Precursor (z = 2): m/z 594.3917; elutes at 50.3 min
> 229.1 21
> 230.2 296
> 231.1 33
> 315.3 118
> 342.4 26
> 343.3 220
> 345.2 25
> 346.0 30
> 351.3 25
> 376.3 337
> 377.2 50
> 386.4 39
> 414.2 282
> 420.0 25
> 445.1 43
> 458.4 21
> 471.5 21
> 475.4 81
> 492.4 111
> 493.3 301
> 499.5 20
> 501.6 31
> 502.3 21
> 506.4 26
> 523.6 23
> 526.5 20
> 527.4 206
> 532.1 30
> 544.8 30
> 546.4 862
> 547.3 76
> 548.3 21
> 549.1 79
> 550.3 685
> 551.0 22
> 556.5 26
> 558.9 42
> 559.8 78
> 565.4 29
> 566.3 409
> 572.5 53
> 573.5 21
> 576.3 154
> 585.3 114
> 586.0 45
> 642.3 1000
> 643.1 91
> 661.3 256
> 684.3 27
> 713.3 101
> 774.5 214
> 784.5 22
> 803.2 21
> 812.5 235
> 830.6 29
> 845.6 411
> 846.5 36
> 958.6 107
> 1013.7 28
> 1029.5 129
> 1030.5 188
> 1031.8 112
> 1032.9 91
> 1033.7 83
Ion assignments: 376.3 y_1; 475.4 y_2; 546.4 y_3; 661.3 y_4; 774.5 y_5; 845.6 y_6; 343.3 b_1; 414.2 b_2; 527.4 b_3; 642.3 b_4; 812.5 b_6; 458.4 y_2-17; 315.3 a_1; 386.4 a_2; 499.5 a_3; 784.5 a_6; 585.3 precursor-18^2; 377.2 y_1 13C; 547.3 y_3 13C; 846.5 y_6 13C
Possible identities: {"(+229.16)-IALDAVK(+229.16)": "98%"}
Modified residues: a TMT 6/10/11-plex tag on the N-terminus and a TMT 6/10/11-plex tag on K7
Elemental formula: C49[13C]8H100N10[15N]2O14
Monoisotopic mass: 1186.7691 Da
Intensity explained: 55%
Bonds covered: 6 of 6
Residues the ladder does not order: none

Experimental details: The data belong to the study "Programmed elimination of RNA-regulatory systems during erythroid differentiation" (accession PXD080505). The study covers Homo sapiens and Mus musculus. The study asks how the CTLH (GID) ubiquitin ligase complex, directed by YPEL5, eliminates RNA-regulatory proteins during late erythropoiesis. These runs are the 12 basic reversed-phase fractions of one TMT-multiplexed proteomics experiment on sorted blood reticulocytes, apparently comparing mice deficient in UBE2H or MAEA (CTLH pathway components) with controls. Conditions of this sample: material: sorted blood reticulocytes; method: TMT multiplexed, SPS-MS3 with FAIMS; fraction: BPRP fraction 12. Digested with trypsin. Fragmentation by CID. The fragment scans are low resolution (about ±0.5 m/z).